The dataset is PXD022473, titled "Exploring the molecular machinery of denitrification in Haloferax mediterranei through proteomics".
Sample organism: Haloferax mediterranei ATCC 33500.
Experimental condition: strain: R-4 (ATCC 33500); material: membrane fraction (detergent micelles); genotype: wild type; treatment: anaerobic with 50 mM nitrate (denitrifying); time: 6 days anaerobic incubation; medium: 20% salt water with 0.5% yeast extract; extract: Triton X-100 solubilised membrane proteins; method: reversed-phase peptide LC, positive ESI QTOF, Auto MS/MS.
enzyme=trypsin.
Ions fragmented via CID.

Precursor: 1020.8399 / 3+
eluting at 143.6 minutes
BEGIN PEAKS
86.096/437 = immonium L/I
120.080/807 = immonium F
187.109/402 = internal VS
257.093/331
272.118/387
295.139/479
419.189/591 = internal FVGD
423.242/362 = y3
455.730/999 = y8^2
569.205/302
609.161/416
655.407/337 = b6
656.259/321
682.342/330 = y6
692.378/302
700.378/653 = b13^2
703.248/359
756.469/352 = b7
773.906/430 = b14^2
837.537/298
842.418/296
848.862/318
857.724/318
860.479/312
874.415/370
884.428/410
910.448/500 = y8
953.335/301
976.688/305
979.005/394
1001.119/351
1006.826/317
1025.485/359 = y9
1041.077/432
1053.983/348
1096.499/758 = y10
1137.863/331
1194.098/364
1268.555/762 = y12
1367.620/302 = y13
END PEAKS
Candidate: ALVSLK[Carbamyl]TVEQMVGFFVGDADPMTASTFR - 0.35